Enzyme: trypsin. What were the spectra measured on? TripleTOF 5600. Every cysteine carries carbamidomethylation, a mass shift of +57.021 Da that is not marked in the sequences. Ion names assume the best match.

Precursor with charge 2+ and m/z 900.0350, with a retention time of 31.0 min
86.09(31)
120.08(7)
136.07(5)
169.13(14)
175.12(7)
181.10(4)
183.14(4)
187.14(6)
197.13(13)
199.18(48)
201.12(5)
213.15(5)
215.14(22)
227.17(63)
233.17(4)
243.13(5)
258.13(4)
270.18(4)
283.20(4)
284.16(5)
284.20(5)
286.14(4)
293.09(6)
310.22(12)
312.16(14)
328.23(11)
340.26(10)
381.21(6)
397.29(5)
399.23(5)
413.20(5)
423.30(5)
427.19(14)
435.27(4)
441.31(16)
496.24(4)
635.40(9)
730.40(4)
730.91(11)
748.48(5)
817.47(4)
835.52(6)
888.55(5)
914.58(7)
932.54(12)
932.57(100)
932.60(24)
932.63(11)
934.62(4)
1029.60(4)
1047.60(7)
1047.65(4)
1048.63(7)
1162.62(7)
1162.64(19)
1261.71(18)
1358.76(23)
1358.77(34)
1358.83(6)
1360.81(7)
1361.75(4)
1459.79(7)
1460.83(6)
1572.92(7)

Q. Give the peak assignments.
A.
m/z 175.12: y1 +R
m/z 435.27: y3 +LF
m/z 635.40: y5 +TV
m/z 748.48: y6 +L
m/z 835.52: y7 +S
m/z 932.54: y8 +P
m/z 1047.60: y9 +D
m/z 1162.62: y10 +D
m/z 1261.71: y11 +V
m/z 1358.76: y12 +P
m/z 1459.79: y13 +T
m/z 730.40: y13^2
m/z 227.17: b2 +LI
m/z 340.26: b3 +I
m/z 441.31: b4 +T
m/z 1029.60: y9-H2O
m/z 423.30: b4-H2O
m/z 199.18: a2
m/z 310.22: int(IIT-H2O)
m/z 312.16: int(PVD)
m/z 328.23: int(IIT)
m/z 399.23: int(PSLT)
m/z 86.09: immonium L/I
m/z 120.08: immonium F

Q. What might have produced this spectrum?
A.
1) LIITPVDDPSLTVLFR (very high, 99%)

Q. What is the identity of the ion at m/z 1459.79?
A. The ion y13 gives the peak at m/z 1459.79; it corresponds to the last 13 residues (TPVDDPSLTVLFR), charge 1+.

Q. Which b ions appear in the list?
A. b2, b3 and b4.

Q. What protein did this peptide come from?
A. Ig-like domain-containing protein (MS3_00002053, A0A922S6V7), residues 595 to 610 (other genes whose proteins hold it: 1).